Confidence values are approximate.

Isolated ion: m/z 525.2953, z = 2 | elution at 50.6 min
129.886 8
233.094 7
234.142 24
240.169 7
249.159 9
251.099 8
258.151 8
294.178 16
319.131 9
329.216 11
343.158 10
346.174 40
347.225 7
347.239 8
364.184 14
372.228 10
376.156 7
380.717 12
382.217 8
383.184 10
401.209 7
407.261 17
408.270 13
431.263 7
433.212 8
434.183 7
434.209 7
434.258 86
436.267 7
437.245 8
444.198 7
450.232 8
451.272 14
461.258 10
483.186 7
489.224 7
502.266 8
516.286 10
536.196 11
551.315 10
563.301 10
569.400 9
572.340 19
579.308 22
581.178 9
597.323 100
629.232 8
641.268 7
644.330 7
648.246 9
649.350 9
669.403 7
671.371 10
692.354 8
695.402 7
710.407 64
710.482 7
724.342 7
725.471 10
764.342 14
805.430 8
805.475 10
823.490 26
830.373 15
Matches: {"EPLIYSLSK": 0.99}
PTMs: none | Bond coverage: 6 of 8 | Neutral mass: 1048.576 Da | Residues whose order the peaks leave open: E1-P2, S8-K9
Identified fragments: 234.142 y2, 347.225 y3, 434.258 y4, 597.323 y5, 710.407 y6, 823.490 y7, 329.216 y3-H2O, 579.308 y5-H2O, 805.475 y7-H2O, 516.286 p-H2O^2, 251.099 internal YS, 346.174 internal IYS-H2O, 364.184 internal IYS

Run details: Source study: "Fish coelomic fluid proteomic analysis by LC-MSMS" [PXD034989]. Protease: trypsin. The data come from timsTOF Pro.